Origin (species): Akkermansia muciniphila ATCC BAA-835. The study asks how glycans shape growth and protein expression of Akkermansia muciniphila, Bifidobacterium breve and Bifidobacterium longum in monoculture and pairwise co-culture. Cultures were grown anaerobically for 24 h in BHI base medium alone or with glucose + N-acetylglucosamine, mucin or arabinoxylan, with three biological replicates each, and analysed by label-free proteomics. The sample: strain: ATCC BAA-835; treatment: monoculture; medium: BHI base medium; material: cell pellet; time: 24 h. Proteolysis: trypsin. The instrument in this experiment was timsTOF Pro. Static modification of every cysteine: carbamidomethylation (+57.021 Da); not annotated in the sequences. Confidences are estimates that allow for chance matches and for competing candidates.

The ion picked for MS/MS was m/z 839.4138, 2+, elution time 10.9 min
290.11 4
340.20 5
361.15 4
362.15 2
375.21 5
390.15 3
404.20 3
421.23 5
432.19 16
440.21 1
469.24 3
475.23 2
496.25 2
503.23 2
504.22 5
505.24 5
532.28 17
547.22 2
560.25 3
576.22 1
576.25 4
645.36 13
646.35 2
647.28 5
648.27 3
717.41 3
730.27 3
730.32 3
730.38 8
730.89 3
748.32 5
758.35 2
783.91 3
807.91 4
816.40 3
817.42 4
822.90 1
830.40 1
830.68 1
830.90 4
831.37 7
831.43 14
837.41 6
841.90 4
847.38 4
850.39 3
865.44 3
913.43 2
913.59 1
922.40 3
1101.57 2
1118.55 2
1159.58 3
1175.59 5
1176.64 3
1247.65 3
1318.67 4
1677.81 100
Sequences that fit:
1) AM[Oxidation]AAAAGSTVN[Deamidated]ALGTAQR	95%
Molecular formula: C67H116N22O26S
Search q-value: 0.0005
Observed mass: 1676.813 Da
Residues whose order the peaks leave open: A1-M2, N11-A12, G14-R18
Explained peaks: 290.11 -> b3+ | 361.15 -> b4+ | 404.20 -> a5+ | 432.19 -> b5+ | 475.23 -> a6+ | 496.25 -> b7-CH4SO+ | 503.23 -> b6+ | 532.28 -> y5+ | 560.25 -> b7+ | 645.36 -> y6+ | 647.28 -> b8+ | 730.32 -> b9-H2O+ | 730.38 -> y16++ | 748.32 -> b9+ | 830.40 -> precursor-H2O++ | 830.90 -> precursor-NH3++ | 831.43 -> y8+ | 847.38 -> b10+ | 1101.57 -> y11-NH3+ | 1118.55 -> y11+ | 1175.59 -> y12+ | 1677.81 -> precursor+